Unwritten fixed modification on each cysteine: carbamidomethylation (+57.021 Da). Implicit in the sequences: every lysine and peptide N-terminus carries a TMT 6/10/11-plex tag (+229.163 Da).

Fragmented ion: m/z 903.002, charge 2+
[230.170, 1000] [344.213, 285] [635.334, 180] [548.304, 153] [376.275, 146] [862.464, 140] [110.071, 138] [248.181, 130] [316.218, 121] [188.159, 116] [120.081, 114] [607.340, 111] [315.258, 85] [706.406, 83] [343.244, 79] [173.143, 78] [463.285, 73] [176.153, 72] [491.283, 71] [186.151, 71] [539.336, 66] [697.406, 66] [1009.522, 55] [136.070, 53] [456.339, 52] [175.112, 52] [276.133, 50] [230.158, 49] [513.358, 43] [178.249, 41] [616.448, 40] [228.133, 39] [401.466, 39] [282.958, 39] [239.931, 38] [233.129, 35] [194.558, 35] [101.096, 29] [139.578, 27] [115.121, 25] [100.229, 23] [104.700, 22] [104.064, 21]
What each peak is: 230.17 intact tag | 344.21 b1 | 635.33 b4 | 548.30 b3 | 376.28 y1 | 862.46 b6 | 316.22 a1 | 120.08 immonium F | 607.34 a4 | 463.29 a2 | 491.28 b2 | 539.34 y2 | 697.41 y4 | 1009.52 b7
Call: NFGSVQFVASYK, probability 0.99
Mods: only the fixed ones; Chemical formula: C79[13C]8H131N17[15N]2O22; Calculated monoisotopic mass: 1803.9925 Da; Explained intensity: 62%; Bond coverage: 9 of 11; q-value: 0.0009; From protein: Lactadherin (MFGE8, Q08431); Taxon: Homo sapiens; Stretches of unproven order: V5-Q6, A9-S10

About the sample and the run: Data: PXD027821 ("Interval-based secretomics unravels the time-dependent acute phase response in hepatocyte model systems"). Source species: Homo sapiens. The proteins underwent trypsin digestion. Instrument: Q Exactive.